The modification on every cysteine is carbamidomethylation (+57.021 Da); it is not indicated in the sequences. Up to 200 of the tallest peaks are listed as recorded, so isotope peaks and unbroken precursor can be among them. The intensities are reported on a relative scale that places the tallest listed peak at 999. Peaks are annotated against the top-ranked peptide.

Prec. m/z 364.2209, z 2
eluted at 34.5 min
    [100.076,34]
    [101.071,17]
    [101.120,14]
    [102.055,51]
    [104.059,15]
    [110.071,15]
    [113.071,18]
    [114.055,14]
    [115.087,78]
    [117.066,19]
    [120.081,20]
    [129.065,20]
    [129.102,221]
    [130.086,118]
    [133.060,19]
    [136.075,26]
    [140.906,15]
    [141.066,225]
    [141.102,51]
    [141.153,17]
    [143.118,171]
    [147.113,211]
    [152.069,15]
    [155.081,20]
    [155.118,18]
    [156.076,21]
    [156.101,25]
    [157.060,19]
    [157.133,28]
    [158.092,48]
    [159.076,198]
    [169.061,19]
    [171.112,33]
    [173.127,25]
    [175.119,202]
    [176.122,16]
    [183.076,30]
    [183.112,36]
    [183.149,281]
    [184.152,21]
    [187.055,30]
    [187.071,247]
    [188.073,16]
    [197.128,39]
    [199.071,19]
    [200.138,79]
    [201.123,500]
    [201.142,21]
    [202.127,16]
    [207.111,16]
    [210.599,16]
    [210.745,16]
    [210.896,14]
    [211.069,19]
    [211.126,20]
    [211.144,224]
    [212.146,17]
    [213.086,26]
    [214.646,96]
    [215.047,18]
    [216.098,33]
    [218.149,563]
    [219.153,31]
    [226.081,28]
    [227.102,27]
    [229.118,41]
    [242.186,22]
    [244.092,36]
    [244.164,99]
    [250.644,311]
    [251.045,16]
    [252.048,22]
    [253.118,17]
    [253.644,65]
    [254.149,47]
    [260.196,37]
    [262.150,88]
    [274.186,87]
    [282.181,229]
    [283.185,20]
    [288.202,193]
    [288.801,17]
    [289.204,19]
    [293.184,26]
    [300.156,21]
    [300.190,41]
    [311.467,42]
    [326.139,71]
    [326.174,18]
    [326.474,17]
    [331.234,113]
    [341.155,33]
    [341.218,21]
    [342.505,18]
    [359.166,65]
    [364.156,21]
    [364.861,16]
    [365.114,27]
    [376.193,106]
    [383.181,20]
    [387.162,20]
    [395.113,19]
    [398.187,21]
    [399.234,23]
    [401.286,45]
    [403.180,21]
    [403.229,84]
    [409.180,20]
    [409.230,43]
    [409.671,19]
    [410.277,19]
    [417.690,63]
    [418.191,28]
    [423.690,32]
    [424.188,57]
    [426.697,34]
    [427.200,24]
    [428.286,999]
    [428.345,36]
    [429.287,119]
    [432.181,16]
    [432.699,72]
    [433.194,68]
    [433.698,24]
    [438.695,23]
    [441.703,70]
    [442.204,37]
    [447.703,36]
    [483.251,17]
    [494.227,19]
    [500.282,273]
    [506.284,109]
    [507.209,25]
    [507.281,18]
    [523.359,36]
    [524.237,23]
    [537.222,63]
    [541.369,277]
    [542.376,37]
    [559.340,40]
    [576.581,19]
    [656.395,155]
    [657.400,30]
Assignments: y1 = 147.113, y2 = 218.149, y3 = 331.234, y4 = 428.286, y4²⁺ = 214.646, y5 = 541.369, y6 = 656.395, b2 = 187.071, b3 = 300.156, y1-H2O = 129.102, y1-NH3 = 130.086, y2-H2O = 200.138, y2-NH3 = 201.123, y4-H2O = 410.277, b2-H2O = 169.061, a2 = 159.076, internal PIA = 282.181, b2 iso1 = 188.073, y2-H2O iso1 = 201.142, y2-NH3 iso1 = 202.127, y2 iso1 = 219.153, internal PIA iso1 = 283.185, y4 iso1 = 429.287, y5 iso1 = 542.376, y6 iso1 = 657.400
Best hit: ADIPIAK
Posterior probability: 0.99
Molecular formula: C33H58N8O10 | Precursor error: -0.5 ppm | Neutral mass: 726.427 Da

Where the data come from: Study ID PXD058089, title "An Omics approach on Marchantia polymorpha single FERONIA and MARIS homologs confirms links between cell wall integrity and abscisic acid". Species of origin: Marchantia polymorpha. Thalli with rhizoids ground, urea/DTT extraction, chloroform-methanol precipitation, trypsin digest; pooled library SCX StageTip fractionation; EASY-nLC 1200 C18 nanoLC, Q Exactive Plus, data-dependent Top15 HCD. Experimental condition: run type: fraction series; material: thallus with rhizoids; pooled conditions: Tak-1, Tak-2, Mpfer-1, Mpmri-1; extract: strong cation exchange fractionation; fraction: SCX fraction 5. Cleaved with trypsin. Tandem mass spectra were obtained on Q Exactive Plus by means of HCD fragmentation.